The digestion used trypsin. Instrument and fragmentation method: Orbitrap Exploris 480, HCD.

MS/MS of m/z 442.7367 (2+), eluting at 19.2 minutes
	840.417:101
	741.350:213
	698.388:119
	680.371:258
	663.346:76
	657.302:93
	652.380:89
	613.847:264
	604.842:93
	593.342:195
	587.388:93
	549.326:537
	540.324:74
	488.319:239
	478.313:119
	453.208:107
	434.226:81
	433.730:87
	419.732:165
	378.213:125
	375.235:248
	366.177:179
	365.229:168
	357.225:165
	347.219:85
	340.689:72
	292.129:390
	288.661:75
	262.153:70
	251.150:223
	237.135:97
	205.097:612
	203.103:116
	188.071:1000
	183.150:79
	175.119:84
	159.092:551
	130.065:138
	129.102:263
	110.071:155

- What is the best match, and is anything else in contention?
  KVHLDSW, probability 99%

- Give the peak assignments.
  205.097 [y1], 159.092 [Imm-W], 292.129 [y2], 680.371 [b6], 593.342 [b5], 366.177 [int. HLD], 365.229 [b3], 110.071 [Imm-H], 478.313 [b4], 453.208 [int. HLDS], 657.302 [y5], 652.380 [a6], 433.730 [prec-H2O^2+], 347.219 [b3-H2O], 434.226 [prec-NH3^2+], 663.346 [b6-NH3], 288.661 [b5-NH3^2+], 340.689 [b6^2+]
Another precursor seems to contribute: TEARGPEVILSR (3+), giving 175.119 [y1], 262.153 [y2], 375.235 [y3], 488.319 [y4], 587.388 [y5], 741.350 [b7], 840.417 [b8]